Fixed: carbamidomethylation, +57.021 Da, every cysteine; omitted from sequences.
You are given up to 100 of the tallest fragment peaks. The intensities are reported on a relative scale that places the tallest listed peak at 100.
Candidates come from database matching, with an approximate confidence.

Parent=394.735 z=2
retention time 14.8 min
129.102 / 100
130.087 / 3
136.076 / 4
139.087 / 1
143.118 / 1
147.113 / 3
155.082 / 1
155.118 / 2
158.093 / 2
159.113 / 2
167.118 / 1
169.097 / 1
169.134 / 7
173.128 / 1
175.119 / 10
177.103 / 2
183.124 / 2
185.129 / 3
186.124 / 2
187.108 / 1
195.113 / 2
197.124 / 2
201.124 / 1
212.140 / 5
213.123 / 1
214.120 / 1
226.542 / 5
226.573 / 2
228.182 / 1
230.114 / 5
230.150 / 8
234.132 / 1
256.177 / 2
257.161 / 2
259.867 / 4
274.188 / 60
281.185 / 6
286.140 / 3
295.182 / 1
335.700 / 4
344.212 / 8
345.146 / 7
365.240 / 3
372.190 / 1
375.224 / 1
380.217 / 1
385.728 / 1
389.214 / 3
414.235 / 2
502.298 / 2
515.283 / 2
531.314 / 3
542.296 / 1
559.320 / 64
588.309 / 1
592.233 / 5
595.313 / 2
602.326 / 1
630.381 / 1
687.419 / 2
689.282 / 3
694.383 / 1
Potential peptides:
1. TKGIDVR, 0.99
Molecular formula: C33H61N11O11
Calculated mass: 787.4552 Da
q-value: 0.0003
Protein: ABC transporter substrate-binding protein (CBS1_09560, A0AAE5XD45)
Location: 87-93
Taxon: Fervidobacterium changbaicum
Precursor neutral mass: 787.455 Da
Termini: one end was not made by the enzyme
Identified fragments: {"y(1)-NH3": 158.093, "y(1)": 175.119, "internal KG": 186.124, "b(2)-H2O": 212.140, "b(2)-NH3": 213.123, "b(2)": 230.150, "y(2)-H2O": 256.177, "y(2)-NH3": 257.161, "y(2)": 274.188, "internal GID": 286.140, "y(6)-NH3++": 335.700, "y(6)++": 344.212, "y(3)-NH3": 372.190, "prec-H2O++": 385.728, "y(3)": 389.214, "internal KGID": 414.235, "y(4)": 502.298, "b(5)": 515.283, "y(5)-NH3": 542.296, "y(5)": 559.320, "y(6)": 687.419}

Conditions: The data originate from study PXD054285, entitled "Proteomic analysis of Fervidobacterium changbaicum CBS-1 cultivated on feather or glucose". Sample source (organism): Fervidobacterium changbaicum. Sample conditions: strain: CBS-1; genome: CP026721. Protein digestion was performed with trypsin. MS/MS acquired on Orbitrap Exploris 480.